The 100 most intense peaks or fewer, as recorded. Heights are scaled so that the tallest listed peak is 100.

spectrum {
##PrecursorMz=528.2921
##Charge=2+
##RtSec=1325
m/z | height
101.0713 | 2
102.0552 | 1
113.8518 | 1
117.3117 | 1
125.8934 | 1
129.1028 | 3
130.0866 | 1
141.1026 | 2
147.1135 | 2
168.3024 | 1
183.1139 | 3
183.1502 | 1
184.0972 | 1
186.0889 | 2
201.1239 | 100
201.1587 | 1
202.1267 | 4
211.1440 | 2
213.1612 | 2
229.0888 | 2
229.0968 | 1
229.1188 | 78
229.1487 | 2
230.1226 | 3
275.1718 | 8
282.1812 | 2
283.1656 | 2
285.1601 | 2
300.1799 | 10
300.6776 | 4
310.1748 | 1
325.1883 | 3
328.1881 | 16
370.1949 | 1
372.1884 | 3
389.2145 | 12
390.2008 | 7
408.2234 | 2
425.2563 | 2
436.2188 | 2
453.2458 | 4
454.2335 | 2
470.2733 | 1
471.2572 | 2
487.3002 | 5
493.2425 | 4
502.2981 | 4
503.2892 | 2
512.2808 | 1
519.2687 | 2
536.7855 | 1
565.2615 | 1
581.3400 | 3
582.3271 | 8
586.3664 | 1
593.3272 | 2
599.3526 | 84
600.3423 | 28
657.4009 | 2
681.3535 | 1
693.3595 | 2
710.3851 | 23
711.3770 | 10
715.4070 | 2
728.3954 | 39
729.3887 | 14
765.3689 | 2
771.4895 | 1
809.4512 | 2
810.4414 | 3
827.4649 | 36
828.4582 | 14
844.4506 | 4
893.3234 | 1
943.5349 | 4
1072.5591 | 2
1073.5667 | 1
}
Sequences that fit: {"DLVEPLNGAK": "very high"}
Modified residues: none | Chemical formula: C46H78N12O16 | Theoretical neutral mass: 1054.5659 Da | Precursor mass error: +3.6 ppm | Intensity explained: 75% | Protein: Methyl-coenzyme M reductase subunit gamma (mcrG, Q6LWZ6) | Taxon: Methanococcus maripaludis
Identified fragments: a2 (201.12), y6 (599.35), b2 (229.12), y7 (728.40), y8 (827.46), y7-H2O (710.39), b3 (328.19), y4 (389.21), y6 2+ (300.18), y3 (275.17), y6-NH3 (582.33), y5 (502.30), a2 iso1 (202.13), int(PLNGA) (453.25), y1-H2O (129.10), b2 iso1 (230.12), y4-NH3 (372.19), int(PLN) (325.19), y8-NH3 (810.44), int(EPLN) (454.23), int(PL) (211.14), y1 (147.11), int(LV) (213.16), y8-H2O (809.45), b3-H2O (310.17), int(PL-CO) (183.15), immonium E (102.06), y1-NH3 (130.09)

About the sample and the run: Organisms in this study: Nitratidesulfovibrio vulgaris str. Hildenborough and Methanococcus maripaludis S2. Conditions of this sample: treatment: monoculture; material: whole cells; medium: CCMA medium, anaerobic, 37 °C; time: stationary phase. Peptides were generated by digestion with trypsin. MS instrument: Orbitrap Exploris 480 | fragmentation: HCD.